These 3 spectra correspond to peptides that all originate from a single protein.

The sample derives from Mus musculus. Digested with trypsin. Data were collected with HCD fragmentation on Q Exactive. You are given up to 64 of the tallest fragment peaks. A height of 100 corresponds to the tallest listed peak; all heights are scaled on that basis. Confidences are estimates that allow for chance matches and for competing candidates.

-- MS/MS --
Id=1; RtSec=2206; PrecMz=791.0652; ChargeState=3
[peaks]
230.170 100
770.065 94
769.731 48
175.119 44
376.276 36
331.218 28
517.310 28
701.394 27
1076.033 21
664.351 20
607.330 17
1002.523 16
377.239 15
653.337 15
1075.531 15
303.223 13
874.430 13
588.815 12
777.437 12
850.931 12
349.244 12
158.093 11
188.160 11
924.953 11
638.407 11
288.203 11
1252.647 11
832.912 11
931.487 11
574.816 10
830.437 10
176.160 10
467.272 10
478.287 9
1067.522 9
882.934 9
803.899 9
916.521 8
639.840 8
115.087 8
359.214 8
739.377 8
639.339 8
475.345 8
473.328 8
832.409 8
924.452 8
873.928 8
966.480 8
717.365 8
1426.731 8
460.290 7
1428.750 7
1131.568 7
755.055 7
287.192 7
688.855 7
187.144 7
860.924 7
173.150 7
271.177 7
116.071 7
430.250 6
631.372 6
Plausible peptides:
1. [+229.1629]-FTEGLRNEEATEGTM[+15.9949]ATLR, probability 0.99
Explained peaks: 175.119 = y1, 288.203 = y2, 460.290 = y4, 377.239 = b1, 478.287 = b2, 607.330 = b3, 664.351 = b4, 777.437 = b5, 467.272 = b6++, 588.815 = b8++, 653.337 = b9++, 688.855 = b10++, 739.377 = b11++, 803.899 = b12++, 832.409 = b13++, 882.934 = b14++, 158.093 = y1-NH3, 271.177 = y2-NH3, 701.394 = y7-CH4SO, 830.437 = y8-CH4SO, 931.487 = y9-CH4SO, 1002.523 = y10-CH4SO, 1131.568 = y11-CH4SO, 873.928 = b14-H2O++, 874.430 = b14-NH3++, 349.244 = a1, 769.731 = precursor-CH4SO+++, 230.170 = cleaved tag, 770.065 = precursor-CH4SO+++ isotope, 832.912 = b13++ isotope

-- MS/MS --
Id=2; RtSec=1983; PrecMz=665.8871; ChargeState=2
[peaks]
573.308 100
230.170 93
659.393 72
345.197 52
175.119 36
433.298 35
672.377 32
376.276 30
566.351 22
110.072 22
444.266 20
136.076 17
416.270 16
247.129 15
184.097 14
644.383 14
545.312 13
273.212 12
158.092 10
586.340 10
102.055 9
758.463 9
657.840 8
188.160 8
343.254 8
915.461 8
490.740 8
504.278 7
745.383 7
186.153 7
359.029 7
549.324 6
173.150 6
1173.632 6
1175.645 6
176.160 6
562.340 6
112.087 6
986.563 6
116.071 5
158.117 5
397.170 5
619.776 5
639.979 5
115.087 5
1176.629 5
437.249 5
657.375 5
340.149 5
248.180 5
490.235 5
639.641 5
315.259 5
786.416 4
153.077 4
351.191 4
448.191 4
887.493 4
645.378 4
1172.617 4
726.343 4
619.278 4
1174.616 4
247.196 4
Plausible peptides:
1. [+229.1629]-DVEVPEGK[+229.1629], probability 0.99
Explained peaks: 376.276 = y1, 433.298 = y2, 562.340 = y3, 659.393 = y4, 758.463 = y5, 986.563 = y7, 345.197 = b1, 444.266 = b2, 573.308 = b3, 672.377 = b4, 416.270 = a2, 545.312 = a3, 644.383 = a4, 657.375 = precursor-NH3++, 102.055 = imm. E, 230.170 = cleaved tag

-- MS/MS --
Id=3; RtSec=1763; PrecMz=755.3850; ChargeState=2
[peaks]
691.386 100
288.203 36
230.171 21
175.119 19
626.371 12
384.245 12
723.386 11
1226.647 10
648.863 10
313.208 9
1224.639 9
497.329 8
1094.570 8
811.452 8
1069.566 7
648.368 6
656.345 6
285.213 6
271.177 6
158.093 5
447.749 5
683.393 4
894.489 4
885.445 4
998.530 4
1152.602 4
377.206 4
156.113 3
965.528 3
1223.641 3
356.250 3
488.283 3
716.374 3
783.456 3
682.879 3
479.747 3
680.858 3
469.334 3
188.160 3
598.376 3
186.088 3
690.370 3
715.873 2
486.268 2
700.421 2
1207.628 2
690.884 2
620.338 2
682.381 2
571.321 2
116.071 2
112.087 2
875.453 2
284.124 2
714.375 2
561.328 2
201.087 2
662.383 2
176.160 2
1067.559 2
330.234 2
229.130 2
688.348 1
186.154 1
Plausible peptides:
1. [+229.1629]-M[+15.9949]ALEGQM[+15.9949]AELR, probability 0.99
Explained peaks: 175.119 = y1, 288.203 = y2, 488.283 = y4, 377.206 = b1, 561.328 = b3, 690.370 = b4, 875.453 = b6, 158.093 = y1-NH3, 271.177 = y2-NH3, 571.321 = y5-CH4SO, 885.445 = y8-CH4SO, 998.530 = y9-CH4SO, 1069.566 = y10-CH4SO, 384.245 = b2-CH4SO, 497.329 = b3-CH4SO, 626.371 = b4-CH4SO, 683.393 = b5-CH4SO, 811.452 = b6-CH4SO, 723.386 = precursor-CH4SO++, 112.087 = imm. R-NH3, 230.171 = cleaved tag

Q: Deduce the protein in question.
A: Obscurin (Obscn, A2AAJ9).